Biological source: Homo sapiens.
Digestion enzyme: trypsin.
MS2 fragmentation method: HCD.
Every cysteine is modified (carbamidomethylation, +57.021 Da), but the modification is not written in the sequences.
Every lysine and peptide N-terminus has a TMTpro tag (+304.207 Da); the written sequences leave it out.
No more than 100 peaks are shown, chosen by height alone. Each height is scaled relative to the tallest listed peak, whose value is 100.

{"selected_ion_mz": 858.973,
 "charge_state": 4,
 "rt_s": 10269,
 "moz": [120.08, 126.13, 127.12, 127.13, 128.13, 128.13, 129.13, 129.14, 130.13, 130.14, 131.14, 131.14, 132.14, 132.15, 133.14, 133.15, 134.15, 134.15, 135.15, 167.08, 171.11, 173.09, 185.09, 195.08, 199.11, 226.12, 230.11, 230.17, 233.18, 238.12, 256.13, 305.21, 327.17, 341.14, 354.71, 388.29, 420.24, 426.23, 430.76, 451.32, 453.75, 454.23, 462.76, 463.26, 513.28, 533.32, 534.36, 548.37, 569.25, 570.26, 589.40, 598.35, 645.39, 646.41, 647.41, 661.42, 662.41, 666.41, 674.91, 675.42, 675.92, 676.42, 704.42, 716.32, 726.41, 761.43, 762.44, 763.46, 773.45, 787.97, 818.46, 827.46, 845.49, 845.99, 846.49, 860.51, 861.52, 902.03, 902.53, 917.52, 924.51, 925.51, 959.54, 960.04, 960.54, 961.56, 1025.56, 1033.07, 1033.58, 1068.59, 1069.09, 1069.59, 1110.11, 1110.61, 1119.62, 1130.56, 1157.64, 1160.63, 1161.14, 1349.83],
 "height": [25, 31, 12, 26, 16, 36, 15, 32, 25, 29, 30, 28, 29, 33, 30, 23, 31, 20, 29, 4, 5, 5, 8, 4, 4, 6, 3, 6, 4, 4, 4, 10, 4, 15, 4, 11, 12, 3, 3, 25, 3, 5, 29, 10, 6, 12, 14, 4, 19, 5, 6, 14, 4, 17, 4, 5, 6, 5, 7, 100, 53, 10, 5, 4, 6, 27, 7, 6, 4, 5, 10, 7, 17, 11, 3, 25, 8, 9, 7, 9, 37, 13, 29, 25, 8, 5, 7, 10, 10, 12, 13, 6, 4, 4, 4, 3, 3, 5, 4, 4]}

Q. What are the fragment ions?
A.
ion	m/z
y1 +K	451.32
y2 +M[+15.9949]	598.35
y3 +Q	726.41
y4 +T	827.46
y5 +P	924.51
y5 2+	462.76
y6 +T	1025.56
y6 2+	513.28
b1 +D	420.24
b2 +L	533.32
b3 +L	646.41
y2-CH4SO	534.36
y3-CH4SO	662.41
y4-CH4SO	763.46
y5-CH4SO	860.51
y5-CH4SO 2+	430.76
y5-H2O 2+	453.75
y6-CH4SO	961.56
b7-NH3 2+	666.41
b15-NH3 2+	1110.11
b16-NH3 2+	1160.63
internal PTQ	327.17
internal PQD	341.14
internal PQDI	454.23
internal PQDID	569.25
internal GVK	589.40
internal PQDIDF	716.32
internal KPQD	773.45
immonium F	120.08
whole tag	305.21
reporter ion	126.13
reporter ion	127.12
reporter ion	127.13
reporter ion	128.13
reporter ion	128.13
reporter ion	129.13
reporter ion	129.14
reporter ion	130.13
reporter ion	130.14
reporter ion	131.14
reporter ion	131.14
reporter ion	132.14
reporter ion	132.15
reporter ion	133.14
reporter ion	133.15
reporter ion	134.15
reporter ion	134.15
reporter ion	135.15
y5 2+ isotope	463.26
internal PQDID isotope	570.26
b3 isotope	647.41
y5-CH4SO isotope	861.52
y5 isotope	925.51
b15-NH3 2+ isotope	1110.61
b16-NH3 2+ isotope	1161.14

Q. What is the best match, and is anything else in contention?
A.
#1 DLLNGVKPQDIDFATTATPTQM[+15.9949]K	high, 90%

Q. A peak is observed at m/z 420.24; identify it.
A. That peak, m/z 420.24, is b1: the first residue (D), charge 1+.

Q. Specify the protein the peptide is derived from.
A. CCA tRNA nucleotidyltransferase 1, mitochondrial (TRNT1, Q96Q11), residues 68 to 90.

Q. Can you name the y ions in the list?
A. y1, y2, y3, y4, y5 and y6.

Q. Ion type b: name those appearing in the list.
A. b1, b2 and b3.